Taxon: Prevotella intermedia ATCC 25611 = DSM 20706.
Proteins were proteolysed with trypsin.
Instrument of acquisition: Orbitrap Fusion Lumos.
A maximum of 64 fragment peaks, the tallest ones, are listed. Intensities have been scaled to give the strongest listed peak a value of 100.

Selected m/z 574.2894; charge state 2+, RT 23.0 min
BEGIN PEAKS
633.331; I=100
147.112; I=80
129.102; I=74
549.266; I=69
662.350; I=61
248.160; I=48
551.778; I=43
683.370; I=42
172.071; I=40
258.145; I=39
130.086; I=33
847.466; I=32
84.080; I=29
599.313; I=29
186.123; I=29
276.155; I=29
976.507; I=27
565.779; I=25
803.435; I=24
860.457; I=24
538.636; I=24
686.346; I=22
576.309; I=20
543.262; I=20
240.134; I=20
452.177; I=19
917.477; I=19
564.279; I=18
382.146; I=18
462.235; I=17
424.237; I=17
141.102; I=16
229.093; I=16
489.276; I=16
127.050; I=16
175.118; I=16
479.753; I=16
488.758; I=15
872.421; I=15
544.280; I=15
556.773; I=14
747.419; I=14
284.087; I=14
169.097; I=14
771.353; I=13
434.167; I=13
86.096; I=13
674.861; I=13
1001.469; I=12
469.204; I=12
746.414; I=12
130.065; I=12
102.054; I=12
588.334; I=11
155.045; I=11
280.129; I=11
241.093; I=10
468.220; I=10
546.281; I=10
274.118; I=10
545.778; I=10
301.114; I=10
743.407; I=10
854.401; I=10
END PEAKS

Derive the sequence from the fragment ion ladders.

The precursor m/z of 574.2894 at charge 2+ translates to a neutral mass of 1146.564 Da.

The y ions, taken from the C-terminus, build up from water plus a proton (19.018):
y1 147.112: +128.094 = K
y2 276.155: +129.043 = E
y3 462.235: +186.080 = W
y4 549.266: +87.031 = S
y5 662.350: +113.084 = L/I
y6 847.466: +185.116 = K(+57.02)
y7 976.507: +129.041 = E
Between the last y ion and the whole peptide (MH+): 171.06 = possibly G + N

Starting from a proton (1.007), the b series reads from the N-terminus:
b2 172.071: +171.064 = possibly G + N
b3 301.114: +129.043 = E
b? 599.313: +298.199 = residues left unassigned
b? 686.346: +87.033 = S
b? 872.421: +186.075 = W
b? 1001.469: +129.048 = E
How far from the last b ion to MH+ minus water? 128.09 = K

These steps get as far as <171.064>EK(cam)LSWEK, leaving the gaps open. L = Leu or Ile.

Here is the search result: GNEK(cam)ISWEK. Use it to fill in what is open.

Gap 171.064 -> GN (171.064)
Whole peptide: calculated 1146.567 Da, measured 1146.564.

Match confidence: strong
Explained peaks: 84.08 [Imm-K-17], 86.10 [Imm-L/I], 102.05 [Imm-E], 129.10 [y1-18], 130.09 [y1-17], 147.11 [y1], 155.05 [b2-17], 172.07 [b2], 258.15 [y2-18], 274.12 [int. SW], 276.16 [y2], 284.09 [b3-17], 301.11 [b3], 424.24 [y6^2], 462.24 [y3], 468.22 [b4-18], 469.20 [b4-17], 479.75 [y7-18^2], 488.76 [y7^2], 545.78 [y8^2], 546.28 [y8^2 iso1], 549.27 [y4], 565.78 [prec-17^2], 599.31 [b5], 662.35 [y5], 686.35 [b6], 847.47 [y6], 872.42 [b7], 976.51 [y7], 1001.47 [b8]